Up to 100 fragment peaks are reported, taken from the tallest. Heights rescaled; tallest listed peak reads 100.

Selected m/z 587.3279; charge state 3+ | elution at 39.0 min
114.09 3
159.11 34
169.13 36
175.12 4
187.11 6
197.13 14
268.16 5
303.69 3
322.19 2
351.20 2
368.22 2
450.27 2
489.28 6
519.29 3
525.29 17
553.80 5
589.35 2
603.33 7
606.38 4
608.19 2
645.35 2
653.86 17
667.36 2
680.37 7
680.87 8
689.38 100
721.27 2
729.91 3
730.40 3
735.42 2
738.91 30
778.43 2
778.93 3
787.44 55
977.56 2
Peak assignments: 689.38 -> y11^2+; 787.44 -> y13^2+; 169.13 -> internal-VP-CO; 159.11 -> a2; 738.91 -> y12^2+; 653.86 -> y10^2+; 525.29 -> y13^3+; 197.13 -> internal-VP; 680.87 -> y11-NH3^2+; 680.37 -> y11-H2O^2+; 603.33 -> y9^2+; 187.11 -> b2; 489.28 -> y7^2+; 553.80 -> y8^2+; 268.16 -> internal-PVA; 606.38 -> y4; 175.12 -> y1; 778.93 -> y13-NH3^2+; 303.69 -> y4^2+; 730.40 -> y12-NH3^2+; 729.91 -> y12-H2O^2+; 322.19 -> y2; 735.42 -> y5; 977.56 -> y7; 368.22 -> y5^2+; 778.43 -> y13-H2O^2+; 589.35 -> y4-NH3; 645.35 -> y10-NH3^2+
Candidates, best first: {"SVPVATVELEEKRFR": "confident"}
Modifications: none
Calculated monoisotopic mass: 1758.9628 Da
Precursor mass error: -0.5 ppm
Intensity explained: 96%
Protein: RNA polymerase II elongation factor ELL3 (ELL3, Q9HB65)
Observed mass: 1758.962 Da

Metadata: This one is from Homo sapiens. The peptides result from digestion with trypsin. Precursor fragmentation: HCD.